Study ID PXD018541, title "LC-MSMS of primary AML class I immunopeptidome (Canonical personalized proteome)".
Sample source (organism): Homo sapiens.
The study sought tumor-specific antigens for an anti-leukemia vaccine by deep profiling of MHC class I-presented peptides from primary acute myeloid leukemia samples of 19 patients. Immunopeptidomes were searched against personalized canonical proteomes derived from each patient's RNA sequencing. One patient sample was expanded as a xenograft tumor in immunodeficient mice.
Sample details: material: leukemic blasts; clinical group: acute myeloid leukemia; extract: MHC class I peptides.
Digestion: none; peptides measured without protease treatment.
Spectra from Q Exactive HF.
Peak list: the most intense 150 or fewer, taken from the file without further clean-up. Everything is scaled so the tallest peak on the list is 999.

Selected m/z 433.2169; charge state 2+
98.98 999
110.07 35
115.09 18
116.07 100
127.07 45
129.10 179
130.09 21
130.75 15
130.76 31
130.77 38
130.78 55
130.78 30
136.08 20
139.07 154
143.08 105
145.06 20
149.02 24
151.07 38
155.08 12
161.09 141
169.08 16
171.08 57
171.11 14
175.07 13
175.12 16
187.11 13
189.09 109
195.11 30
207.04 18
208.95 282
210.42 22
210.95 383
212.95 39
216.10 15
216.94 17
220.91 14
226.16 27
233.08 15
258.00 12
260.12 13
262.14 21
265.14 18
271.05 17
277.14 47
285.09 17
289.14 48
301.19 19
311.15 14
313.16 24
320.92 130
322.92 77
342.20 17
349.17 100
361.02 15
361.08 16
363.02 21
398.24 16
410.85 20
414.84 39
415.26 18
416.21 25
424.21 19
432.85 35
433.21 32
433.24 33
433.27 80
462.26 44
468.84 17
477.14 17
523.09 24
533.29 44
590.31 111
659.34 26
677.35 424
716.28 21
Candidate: STSGAISDK - 99%
Modifications: none
Elemental formula: C34H60N10O16
Precursor error: +0.4 ppm
Explained intensity: 27%
Bond coverage: 6 of 8
Neutral mass: 864.419 Da
Order not shown by the fragments: S1-T2, D8-K9
Annotated peaks: 262.14 y2 | 349.17 y3 | 462.26 y4 | 533.29 y5 | 590.31 y6 | 677.35 y7 | 189.09 b2 | 129.10 y1-H2O | 130.09 y1-NH3 | 659.34 y7-H2O | 171.08 b2-H2O | 161.09 a2 | 424.21 prec-H2O^2 | 216.10 int. SGA